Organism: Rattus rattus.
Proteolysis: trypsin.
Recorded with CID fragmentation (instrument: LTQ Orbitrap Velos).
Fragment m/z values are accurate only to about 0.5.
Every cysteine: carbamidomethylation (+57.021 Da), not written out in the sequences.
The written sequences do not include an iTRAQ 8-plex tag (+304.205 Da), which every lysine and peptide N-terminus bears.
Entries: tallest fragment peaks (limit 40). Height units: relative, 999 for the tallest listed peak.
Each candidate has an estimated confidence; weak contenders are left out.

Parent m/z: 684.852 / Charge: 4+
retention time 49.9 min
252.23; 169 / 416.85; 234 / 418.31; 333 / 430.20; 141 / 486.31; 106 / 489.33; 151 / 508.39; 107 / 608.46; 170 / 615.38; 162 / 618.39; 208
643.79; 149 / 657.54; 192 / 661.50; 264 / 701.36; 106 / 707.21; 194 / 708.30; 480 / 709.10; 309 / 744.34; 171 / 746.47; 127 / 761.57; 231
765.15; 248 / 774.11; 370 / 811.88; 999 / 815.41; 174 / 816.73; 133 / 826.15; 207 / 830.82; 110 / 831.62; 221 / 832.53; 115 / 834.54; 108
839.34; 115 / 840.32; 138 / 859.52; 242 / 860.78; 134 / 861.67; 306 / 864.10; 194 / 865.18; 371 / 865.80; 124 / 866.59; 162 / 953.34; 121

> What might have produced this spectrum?
LAEQLRAEAELCSEAEETRAR
Reliability: 99%

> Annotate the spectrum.
708.30	b10^2+
774.11	y20^3+
418.31	b1
861.67	y15^2+
661.50	y11^2+
765.15	b11^2+
859.52	b5
416.85	y7^2+
761.57	y13^2+
618.39	b3
826.15	y14^2+
707.21	y18^3+
815.41	y7-17
608.46	b8^2+
252.23	y4^2+
489.33	b2
643.79	b9^2+
746.47	b4
953.34	b14^2+
508.39	b6^2+
486.31	y4-17

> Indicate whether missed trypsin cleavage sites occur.
2 found, after R6 and R19.